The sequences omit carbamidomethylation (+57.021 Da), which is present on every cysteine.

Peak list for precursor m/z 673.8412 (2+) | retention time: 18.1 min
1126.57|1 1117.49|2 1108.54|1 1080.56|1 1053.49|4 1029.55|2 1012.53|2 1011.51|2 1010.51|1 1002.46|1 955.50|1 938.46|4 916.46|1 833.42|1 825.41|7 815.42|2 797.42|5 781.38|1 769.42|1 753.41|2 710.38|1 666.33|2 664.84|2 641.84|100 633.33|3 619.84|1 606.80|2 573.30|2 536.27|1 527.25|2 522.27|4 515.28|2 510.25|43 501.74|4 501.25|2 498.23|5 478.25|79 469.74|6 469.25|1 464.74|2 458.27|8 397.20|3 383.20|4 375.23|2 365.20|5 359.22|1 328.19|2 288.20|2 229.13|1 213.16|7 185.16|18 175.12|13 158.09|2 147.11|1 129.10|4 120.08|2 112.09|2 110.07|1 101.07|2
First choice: LVDPERDM(+15.99)SLR [very strong]
Modifications: oxidation on M8 | Molecular formula: C55H95N17O20S | Calculated monoisotopic mass: 1345.6660 Da | Mass error: +1.4 ppm | Matched intensity: 84% | Backbone bonds with an ion: 8 of 10 | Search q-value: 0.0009 | Organism: Homo sapiens | Observed mass: 1345.668 Da | Order not fixed by the main ion series: L1-V2, P4-E5
Fragment ions: 112.09 [imm R-NH3] | 158.09 [y1-NH3] | 175.12 [y1] | 185.16 [a2] | 213.16 [b2] | 288.20 [y2] | 328.19 [b3] | 365.20 [y6-CH4SO++] | 375.23 [y3] | 383.20 [internal-PER] | 397.20 [y6++] | 458.27 [y4-CH4SO] | 478.25 [y8-CH4SO++] | 498.23 [internal-DPER] | 501.25 [y8-H2O++] | 501.74 [y8-NH3++] | 510.25 [y8++] | 522.27 [y4] | 536.27 [b5-H2O] | 573.30 [y5-CH4SO] | 641.84 [prec-CH4SO++] | 664.84 [prec-H2O++] | 710.38 [b6] | 797.42 [a7] | 825.41 [b7] | 955.50 [y8-CH4SO] | 1002.46 [y8-NH3] | 1117.49 [y9-NH3]

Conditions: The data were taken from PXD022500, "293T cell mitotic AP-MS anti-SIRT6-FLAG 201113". Source species: Homo sapiens. Conditions of this sample: strain: HEK293T; material: cells; treatment: paclitaxel (mitotic arrest); time: mitosis; medium: DMEM with 10% fetal bovine serum; extract: anti-FLAG immunoprecipitation, in-gel digest. The peptides result from digestion with trypsin. How were the spectra acquired? On Q Exactive HF, using HCD.